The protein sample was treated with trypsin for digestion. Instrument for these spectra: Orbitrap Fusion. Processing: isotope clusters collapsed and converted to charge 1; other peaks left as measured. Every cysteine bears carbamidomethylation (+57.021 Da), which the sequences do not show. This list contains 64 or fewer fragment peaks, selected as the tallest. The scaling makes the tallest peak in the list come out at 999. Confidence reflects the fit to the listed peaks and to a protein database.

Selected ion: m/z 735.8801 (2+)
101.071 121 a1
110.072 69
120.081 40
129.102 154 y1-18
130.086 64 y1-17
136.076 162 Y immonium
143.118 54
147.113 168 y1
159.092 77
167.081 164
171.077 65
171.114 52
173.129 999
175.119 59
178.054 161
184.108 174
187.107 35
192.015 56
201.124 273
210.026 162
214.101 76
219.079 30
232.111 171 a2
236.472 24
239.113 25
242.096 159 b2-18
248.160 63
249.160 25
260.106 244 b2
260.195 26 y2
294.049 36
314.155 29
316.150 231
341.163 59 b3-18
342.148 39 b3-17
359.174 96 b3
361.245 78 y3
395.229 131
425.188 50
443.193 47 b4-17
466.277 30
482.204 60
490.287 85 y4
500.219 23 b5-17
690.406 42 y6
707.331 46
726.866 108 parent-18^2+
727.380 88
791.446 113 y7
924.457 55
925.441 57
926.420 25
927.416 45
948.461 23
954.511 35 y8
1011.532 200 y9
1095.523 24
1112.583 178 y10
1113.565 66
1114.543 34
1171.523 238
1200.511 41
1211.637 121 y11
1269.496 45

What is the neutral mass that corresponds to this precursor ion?
A neutral mass of 1469.746 Da follows from (m/z − 1.00728) × 2.

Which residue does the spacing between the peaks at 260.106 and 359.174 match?
Peak-to-peak difference 99.068; matches valine (V), residue mass 99.068.

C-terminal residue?
K, lysine.

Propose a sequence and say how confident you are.
QMVTGYTTVETLK
Assignment confidence: almost certain